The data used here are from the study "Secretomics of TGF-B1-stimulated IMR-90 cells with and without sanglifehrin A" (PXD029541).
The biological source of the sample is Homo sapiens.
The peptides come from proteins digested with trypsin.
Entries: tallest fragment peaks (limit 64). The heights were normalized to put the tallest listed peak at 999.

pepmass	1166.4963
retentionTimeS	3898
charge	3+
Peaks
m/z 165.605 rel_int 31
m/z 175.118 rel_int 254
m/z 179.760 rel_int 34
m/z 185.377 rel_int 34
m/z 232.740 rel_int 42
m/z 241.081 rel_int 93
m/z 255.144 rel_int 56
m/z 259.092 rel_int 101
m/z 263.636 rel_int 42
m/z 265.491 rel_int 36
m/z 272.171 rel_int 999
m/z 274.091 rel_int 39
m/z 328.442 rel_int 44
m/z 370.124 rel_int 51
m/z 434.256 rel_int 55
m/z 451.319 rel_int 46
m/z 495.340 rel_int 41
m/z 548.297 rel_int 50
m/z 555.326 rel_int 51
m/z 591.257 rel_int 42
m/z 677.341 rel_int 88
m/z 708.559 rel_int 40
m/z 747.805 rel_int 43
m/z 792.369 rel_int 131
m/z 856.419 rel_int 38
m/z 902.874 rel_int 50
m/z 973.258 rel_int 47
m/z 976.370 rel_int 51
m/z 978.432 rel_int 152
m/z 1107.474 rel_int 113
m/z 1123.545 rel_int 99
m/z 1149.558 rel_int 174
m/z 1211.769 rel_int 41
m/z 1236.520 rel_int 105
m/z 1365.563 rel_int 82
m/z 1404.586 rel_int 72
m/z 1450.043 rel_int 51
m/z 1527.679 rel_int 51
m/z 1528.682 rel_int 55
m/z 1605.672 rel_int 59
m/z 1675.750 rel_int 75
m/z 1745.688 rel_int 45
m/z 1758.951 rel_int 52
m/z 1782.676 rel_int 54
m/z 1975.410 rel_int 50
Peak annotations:
| m/z | ion |
|---|---|
| 175.118 | y1 +R |
| 272.171 | y2 +P |
| 1527.679 | y13 |
| 434.256 | b1 +[TMTpro]-E |
| 548.297 | b2 +N |
| 677.341 | b3 +E |
| 792.369 | b4 +N[Deamidated] |
| 978.432 | b6 +GE |
| 1107.474 | b7 +E |
| 1236.520 | b8 +E |
| 1365.563 | b9 +E |
| 255.144 | y2-17 |
| 241.081 | internal EE-18 |
| 259.092 | internal EE |
| 1528.682 | y13 isotope |
Candidate: [TMTpro]-ENEN[Deamidated]GEEEEEEAEFGEEDLFHQQGDPR
ID confidence: fairly confident, 90%
Competing matches: none
Mods: a TMTpro tag on the N-terminus and deamidation on N4 | Molecular formula: C139[13C]7H210N36[15N]2O62 | Theoretical neutral mass: 3496.4623 Da | Mass error: +1.4 ppm | Intensity explained: 60% | Bond coverage: 11 of 26 | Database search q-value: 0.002 | Protein match: Lamin-B2 (LMNB2, Q03252) | Position in protein: 585-611 | Protein's organism: Homo sapiens | Neutral mass: 3496.467 Da | Residues the ladder does not order: G5-E6, E10-F14, G15-D25